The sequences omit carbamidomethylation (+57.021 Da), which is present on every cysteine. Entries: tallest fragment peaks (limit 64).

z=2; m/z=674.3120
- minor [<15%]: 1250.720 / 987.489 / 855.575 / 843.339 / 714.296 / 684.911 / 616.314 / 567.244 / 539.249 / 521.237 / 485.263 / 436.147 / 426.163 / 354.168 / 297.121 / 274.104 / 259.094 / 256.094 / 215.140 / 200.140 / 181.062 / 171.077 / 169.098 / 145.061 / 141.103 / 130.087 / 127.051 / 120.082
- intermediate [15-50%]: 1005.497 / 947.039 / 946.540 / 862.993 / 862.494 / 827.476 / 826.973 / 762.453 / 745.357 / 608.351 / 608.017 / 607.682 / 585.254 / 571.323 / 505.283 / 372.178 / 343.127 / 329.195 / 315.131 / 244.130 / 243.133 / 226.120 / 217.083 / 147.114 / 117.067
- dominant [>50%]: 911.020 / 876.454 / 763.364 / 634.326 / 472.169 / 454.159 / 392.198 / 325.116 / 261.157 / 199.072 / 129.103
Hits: {"(-17.03)-QSGSELEELMNK": "very high"}
Mods: cyclisation to pyroglutamate on the N-terminus | Formula: C55H90N14O23S | Theoretical neutral mass: 1346.6024 Da | Explained intensity: 72% | Backbone bonds with an ion: 10 of 11 | Protein: Epidermal growth factor receptor kinase substrate 8-like protein 2 (EPS8L2, Q9H6S3) | Protein positions: 692-703 | Species: Homo sapiens | Observed mass: 1346.609 Da
Peak annotations: [(117.067, "int(SG-CO)"), (127.051, "int(SG-H2O)"), (129.103, "y1-H2O"), (130.087, "y1-NH3"), (145.061, "int(SG)"), (147.114, "y1"), (171.077, "a2"), (181.062, "b2-H2O"), (199.072, "b2"), (215.140, "int(EL-CO)"), (217.083, "int(SE)"), (243.133, "int(EL)"), (244.130, "y2-NH3"), (256.094, "b3"), (259.094, "int(EE)"), (261.157, "y2"), (274.104, "int(GSE)"), (315.131, "a4"), (325.116, "b4-H2O"), (343.127, "b4"), (354.168, "int(ELE-H2O)"), (372.178, "int(ELE)"), (392.198, "y3"), (454.159, "b5-H2O"), (472.169, "b5"), (485.263, "int(LEEL)"), (505.283, "y4"), (567.244, "b6-H2O"), (585.254, "b6"), (616.314, "y5-H2O"), (634.326, "y5"), (714.296, "b7"), (745.357, "y6-H2O"), (763.364, "y6"), (843.339, "b8"), (876.454, "y7"), (987.489, "y8-H2O"), (1005.497, "y8")]

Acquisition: Sample organism: Homo sapiens. Peptide fragmentation: HCD.